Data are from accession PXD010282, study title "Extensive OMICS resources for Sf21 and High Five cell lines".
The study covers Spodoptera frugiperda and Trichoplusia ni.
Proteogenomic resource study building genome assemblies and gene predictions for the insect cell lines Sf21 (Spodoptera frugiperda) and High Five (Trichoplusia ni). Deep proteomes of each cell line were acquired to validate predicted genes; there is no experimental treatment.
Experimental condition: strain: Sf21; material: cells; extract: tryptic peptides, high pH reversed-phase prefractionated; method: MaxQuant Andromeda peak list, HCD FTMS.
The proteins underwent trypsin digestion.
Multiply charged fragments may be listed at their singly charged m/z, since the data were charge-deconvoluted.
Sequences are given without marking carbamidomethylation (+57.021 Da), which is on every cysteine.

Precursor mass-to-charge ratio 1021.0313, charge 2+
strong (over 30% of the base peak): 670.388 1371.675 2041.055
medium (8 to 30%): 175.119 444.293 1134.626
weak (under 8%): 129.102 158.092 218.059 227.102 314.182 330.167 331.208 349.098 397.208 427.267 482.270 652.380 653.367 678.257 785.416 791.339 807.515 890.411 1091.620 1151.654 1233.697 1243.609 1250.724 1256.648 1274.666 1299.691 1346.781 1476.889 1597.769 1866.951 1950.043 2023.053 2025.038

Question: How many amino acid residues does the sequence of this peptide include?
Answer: A total of 18 residues.

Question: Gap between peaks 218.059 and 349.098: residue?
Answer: Taking the difference yields 131.039, in agreement with methionine (M), residue mass 131.040.

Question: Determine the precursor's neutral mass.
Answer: The value is 2040.048 Da, the product of (m/z − 1.00728) and 2.

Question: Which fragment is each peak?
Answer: y1 +R 175.119, y3 +GV 331.208, y4 +L 444.293, y6 +PE 670.388, y7 +D 785.416, y10 +PLR 1151.654, y11 +V 1250.724, y13 +LL 1476.889, b2 +GC 218.059, b3 +M 349.098, b6 +SEL 678.257, b7 +L 791.339, b8 +V 890.411, b11 +PLR 1256.648, b12 +D 1371.675, b14 +PE 1597.769, b17 +LGV 1866.951, y1-17 158.092, y3-17 314.182, y4-17 427.267, y6-18 652.380, y6-17 653.367, y10-17 1134.626, y11-17 1233.697, y12-17 1346.781, p 2041.055, internal-PE 227.102, internal-SEL 330.167, internal-PELG 397.208, internal-PLRD 482.270

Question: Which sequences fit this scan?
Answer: GCMSELLVPLRDPELGVR - near certain, 99%

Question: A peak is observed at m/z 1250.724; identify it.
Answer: m/z 1250.724 = y11; the last 11 residues (VPLRDPELGVR), charge 1+.